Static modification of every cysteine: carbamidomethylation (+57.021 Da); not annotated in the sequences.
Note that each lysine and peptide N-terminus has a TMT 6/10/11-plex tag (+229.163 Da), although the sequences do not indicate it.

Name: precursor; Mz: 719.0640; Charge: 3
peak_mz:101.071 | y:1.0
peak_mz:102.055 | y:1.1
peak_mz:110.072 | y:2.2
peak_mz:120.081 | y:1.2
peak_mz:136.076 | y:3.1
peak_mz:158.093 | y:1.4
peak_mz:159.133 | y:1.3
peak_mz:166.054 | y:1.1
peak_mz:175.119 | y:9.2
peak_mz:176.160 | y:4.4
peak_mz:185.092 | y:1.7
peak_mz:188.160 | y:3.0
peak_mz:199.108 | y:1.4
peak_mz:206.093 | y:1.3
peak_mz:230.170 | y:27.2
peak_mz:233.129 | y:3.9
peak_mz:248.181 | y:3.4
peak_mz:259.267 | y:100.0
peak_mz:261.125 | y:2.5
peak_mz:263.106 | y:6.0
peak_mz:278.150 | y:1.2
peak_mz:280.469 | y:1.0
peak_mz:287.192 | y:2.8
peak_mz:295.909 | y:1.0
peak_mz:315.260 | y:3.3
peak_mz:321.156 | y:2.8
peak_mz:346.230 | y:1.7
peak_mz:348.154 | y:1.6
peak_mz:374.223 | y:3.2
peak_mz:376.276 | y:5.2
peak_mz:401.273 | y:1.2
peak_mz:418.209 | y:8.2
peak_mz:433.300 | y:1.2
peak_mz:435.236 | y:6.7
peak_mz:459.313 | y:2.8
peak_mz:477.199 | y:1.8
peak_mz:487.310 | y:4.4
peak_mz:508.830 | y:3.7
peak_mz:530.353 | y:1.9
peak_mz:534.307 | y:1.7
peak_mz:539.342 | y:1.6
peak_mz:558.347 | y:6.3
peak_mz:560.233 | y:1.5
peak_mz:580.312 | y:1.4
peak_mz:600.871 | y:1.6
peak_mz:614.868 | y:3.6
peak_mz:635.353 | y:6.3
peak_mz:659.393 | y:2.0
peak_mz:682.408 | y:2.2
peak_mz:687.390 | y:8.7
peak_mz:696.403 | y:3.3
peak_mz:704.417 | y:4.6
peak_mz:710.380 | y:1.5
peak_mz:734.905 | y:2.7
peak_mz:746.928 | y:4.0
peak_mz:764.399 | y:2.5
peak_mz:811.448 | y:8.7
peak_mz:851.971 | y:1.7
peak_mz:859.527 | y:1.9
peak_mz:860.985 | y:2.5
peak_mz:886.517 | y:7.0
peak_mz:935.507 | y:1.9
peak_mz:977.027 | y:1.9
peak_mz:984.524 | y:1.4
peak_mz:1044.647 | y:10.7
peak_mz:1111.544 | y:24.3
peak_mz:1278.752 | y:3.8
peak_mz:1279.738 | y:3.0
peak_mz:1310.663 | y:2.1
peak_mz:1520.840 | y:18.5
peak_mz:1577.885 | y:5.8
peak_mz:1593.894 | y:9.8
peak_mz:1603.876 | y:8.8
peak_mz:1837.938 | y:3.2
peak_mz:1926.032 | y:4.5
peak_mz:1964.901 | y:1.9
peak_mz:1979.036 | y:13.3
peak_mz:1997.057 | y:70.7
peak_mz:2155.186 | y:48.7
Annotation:
y1 +R: 175.119
y3 +PY: 435.236
y4 +V: 534.307
y5 +T: 635.353
y6 +E: 764.399
y9 +PSY: 1111.544
y10(2+) +K: 734.905
b1 +G: 287.192
b2 +S: 374.223
b3 +L: 487.310
b4 +A: 558.347
b5 +E: 687.390
b6 +K: 1044.647
b8(2+) +PS: 614.868
b9(2+) +Y: 696.403
b10 +E: 1520.840
b11(2+) +T: 811.448
b12(2+) +V: 860.985
y1-NH3: 158.093
y2-NH3: 321.156
y3-NH3: 418.209
b11-H2O: 1603.876
b12-H2O(2+): 851.971
a2: 346.230
a3: 459.313
a4: 530.353
a5: 659.393
precursor: 2155.186
internal PSY: 348.154
internal PSYE: 477.199
E immonium: 102.055
Y immonium: 136.076
whole tag: 230.170
Rank 1: GSLAEKPSYETVPYR (99%)
Calculated monoisotopic mass: 2154.1727 Da; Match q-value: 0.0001; Protein: AB hydrolase superfamily protein YfhM (yfhM, O31581); Precursor neutral mass: 2154.170 Da

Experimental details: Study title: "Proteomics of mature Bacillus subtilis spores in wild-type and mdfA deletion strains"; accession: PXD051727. Sample from Bacillus subtilis PY79. Recorded for this sample: strain: PY79; material: mature spores; extract: high pH reversed-phase peptide fraction; fraction: 4. Proteins were digested with trypsin. Spectra from Orbitrap Fusion.